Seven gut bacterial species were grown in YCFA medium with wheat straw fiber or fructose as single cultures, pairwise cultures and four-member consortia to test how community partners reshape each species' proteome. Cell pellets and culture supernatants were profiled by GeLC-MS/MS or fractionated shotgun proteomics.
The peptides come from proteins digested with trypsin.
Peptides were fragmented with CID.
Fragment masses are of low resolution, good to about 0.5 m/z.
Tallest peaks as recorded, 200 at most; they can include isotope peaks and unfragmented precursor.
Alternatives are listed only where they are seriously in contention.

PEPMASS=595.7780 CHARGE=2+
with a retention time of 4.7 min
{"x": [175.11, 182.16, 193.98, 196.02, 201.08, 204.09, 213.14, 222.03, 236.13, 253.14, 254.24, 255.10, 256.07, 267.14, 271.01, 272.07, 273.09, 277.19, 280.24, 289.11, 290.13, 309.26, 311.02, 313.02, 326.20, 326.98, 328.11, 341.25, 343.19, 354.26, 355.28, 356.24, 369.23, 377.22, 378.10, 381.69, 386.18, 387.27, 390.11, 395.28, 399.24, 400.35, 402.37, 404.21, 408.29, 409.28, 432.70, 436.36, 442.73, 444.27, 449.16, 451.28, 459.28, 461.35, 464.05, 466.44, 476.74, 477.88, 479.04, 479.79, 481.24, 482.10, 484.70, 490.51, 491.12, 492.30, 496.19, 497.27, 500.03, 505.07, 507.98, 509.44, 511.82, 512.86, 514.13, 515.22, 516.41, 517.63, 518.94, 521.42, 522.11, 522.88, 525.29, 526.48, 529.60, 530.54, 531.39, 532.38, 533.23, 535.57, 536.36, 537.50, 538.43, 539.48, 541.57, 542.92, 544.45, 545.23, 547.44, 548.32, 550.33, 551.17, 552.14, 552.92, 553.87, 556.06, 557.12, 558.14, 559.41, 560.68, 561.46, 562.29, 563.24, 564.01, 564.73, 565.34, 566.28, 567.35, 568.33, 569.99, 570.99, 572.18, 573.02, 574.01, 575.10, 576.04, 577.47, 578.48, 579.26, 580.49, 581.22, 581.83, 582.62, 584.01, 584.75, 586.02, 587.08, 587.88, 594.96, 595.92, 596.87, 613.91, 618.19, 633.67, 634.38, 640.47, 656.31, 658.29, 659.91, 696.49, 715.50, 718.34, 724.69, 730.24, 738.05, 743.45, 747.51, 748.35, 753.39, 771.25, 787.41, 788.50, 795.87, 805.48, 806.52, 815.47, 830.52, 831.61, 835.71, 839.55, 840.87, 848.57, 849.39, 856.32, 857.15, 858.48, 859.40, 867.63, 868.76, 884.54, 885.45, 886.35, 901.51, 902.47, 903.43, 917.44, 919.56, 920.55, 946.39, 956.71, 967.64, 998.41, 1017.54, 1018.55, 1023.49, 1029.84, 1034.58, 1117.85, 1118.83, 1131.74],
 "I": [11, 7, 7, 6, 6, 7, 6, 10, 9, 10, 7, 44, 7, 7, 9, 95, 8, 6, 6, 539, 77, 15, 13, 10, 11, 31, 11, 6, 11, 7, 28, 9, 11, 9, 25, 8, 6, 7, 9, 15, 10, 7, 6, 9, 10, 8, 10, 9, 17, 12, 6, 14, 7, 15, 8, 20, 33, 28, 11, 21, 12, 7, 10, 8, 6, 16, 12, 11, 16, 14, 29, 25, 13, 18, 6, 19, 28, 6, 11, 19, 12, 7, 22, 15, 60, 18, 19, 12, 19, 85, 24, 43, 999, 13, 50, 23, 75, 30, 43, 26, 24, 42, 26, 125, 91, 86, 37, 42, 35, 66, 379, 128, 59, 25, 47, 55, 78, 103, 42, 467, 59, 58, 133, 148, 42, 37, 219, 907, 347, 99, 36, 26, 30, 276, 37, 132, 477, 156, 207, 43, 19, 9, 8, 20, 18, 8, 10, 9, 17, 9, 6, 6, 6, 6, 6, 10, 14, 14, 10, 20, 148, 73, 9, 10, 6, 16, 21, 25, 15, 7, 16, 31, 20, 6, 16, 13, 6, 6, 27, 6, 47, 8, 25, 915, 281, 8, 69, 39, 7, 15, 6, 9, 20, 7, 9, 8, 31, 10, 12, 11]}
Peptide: DRATNTQDNR
Match confidence: 0.98
Mods: none; Formula: C44H75N19O20; Calculated mass: 1189.5436 Da; Share of listed intensity explained: 35%; Bonds covered: 5 of 9; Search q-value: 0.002; Observed mass: 1189.541 Da; Order not shown by the fragments: A3-N5, T6-Q7, N9-R10
Annotated peaks: 289.11 [y2]; 919.56 [y8]; 538.43 [y9++]; 272.07 [b2]; 558.14 [b5]; 787.41 [b7]; 902.47 [b8]; 901.51 [y8-H2O]; 255.10 [b2-NH3]; 885.45 [b8-NH3]; 587.08 [precursor-H2O++]; 788.50 [b7 M+1]; 886.35 [b8-NH3 M+1]; 903.43 [b8 M+1]; 920.55 [y8 M+1]